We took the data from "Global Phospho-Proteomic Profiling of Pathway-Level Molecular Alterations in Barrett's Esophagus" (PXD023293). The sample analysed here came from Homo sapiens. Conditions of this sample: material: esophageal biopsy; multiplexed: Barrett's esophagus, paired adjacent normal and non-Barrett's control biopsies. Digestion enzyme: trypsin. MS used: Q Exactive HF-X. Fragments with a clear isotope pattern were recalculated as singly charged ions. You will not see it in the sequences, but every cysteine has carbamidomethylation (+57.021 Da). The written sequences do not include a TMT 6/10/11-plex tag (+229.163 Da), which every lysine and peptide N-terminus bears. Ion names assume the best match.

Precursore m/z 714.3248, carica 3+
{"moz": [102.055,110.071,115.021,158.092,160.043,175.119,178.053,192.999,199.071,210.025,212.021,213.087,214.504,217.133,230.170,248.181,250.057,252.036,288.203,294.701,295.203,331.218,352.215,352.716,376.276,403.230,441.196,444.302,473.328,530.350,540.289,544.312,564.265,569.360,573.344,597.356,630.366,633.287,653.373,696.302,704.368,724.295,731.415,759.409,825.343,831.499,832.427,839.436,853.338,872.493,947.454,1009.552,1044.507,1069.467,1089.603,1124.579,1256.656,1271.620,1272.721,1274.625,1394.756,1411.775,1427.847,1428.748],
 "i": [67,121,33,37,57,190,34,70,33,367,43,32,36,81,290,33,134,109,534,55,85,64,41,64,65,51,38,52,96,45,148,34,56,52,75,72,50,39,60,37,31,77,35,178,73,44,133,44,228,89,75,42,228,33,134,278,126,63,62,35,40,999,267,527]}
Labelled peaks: {"y(1) +R": 175.119, "y(6)": 704.368, "y(8) +GA": 832.427, "y(9) +D": 947.454, "y(10) +P": 1044.507, "b(3) +CSS": 564.265, "b(4) +C": 724.295, "b(5) +E": 853.338, "y(1)-NH3": 158.092, "a(4)": 696.302, "a(5)": 825.343, "Imm-E": 102.055, "tag ion": 230.170}
Call: CSSCEPFPDGATNNLSR
Match confidence: 99%
Modified residues: only the fixed ones
Calculated mass: 2139.9516 Da
Precursor error: +0.4 ppm
Matched intensity: 21%
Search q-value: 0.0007
From protein: B-cell lymphoma/leukemia 10 (BCL10, O95999)
Residues: 119-135
Organism: Homo sapiens